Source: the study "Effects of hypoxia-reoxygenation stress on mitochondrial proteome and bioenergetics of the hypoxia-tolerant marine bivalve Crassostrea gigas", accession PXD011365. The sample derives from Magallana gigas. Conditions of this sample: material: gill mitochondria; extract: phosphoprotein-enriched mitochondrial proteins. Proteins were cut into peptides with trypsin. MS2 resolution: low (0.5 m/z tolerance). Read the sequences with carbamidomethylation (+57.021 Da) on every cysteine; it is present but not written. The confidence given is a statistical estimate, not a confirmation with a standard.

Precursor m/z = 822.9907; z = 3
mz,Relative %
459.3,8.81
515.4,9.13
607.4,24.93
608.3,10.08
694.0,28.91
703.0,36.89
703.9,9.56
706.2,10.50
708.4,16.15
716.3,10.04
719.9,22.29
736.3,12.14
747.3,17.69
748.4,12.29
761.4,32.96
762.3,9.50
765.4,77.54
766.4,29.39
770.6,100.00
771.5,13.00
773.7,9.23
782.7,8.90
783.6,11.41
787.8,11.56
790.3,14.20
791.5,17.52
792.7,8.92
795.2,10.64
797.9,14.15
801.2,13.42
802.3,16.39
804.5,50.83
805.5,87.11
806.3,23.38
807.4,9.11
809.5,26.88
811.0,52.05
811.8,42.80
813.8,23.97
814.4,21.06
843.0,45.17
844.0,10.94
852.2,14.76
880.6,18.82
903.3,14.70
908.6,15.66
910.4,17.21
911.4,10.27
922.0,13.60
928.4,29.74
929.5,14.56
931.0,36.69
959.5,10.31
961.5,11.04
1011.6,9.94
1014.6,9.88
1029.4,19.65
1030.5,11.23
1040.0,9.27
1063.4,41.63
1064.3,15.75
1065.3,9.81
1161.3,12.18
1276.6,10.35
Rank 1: QGSLCNQDCPDYTYGTGCNEK
Probability correct: 0.90
Not ruled out: none close
Modified residues: only the fixed ones
Molecular formula: C98H147N29O40S3
Matched intensity: 50%
Neutral mass: 2465.950 Da
Fragment assignments: 515.4 (y9^2), 607.4 (y5), 608.3 (y5 iso1), 703.0 (y12^2), 708.4 (y6), 719.9 (b12^2), 747.3 (y7-H2O), 761.4 (b13-H2O^2), 765.4 (y7), 766.4 (y7 iso1), 770.6 (b13^2), 843.0 (b14-H2O^2), 880.6 (b15^2), 903.3 (b8), 910.4 (y8-H2O), 911.4 (y8-H2O iso1), 922.0 (b16-H2O^2), 928.4 (y8), 929.5 (y8 iso1), 931.0 (b16^2), 959.5 (b17^2), 961.5 (y16^2), 1029.4 (y9), 1030.5 (y9 iso1), 1063.4 (b9), 1064.3 (b9 iso1)